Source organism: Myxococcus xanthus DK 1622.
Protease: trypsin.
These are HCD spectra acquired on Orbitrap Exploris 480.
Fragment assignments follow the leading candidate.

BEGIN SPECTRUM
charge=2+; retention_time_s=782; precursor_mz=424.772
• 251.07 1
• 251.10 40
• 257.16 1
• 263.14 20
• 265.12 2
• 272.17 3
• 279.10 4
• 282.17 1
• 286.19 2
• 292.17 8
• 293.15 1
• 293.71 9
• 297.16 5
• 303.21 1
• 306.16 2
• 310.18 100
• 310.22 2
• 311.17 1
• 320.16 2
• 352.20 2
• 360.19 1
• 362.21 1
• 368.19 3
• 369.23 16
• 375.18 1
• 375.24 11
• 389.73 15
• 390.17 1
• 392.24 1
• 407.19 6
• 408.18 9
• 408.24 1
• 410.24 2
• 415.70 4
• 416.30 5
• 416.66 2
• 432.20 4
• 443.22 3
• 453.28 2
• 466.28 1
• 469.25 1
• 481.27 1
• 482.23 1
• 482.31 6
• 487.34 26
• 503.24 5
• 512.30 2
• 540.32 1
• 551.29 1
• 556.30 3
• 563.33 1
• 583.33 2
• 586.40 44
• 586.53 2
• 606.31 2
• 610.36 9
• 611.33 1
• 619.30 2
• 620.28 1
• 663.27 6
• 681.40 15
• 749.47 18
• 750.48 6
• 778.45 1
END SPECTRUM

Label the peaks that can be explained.
- 586.40: y5
- 487.34: y4
- 263.14: b2
- 749.47: y6
- 375.24: y6 2+
- 293.71: y5 2+
- 416.30: y3
- 286.19: y2-NH3
- 303.21: y2
- 362.21: b3

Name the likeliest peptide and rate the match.
VYVAIKR (confidence 98%)
Apparently also in the isolation window: APAQIPPR [z=2] - y2 272.17, b4 368.19, y3 369.23, y5 610.36, y6 681.40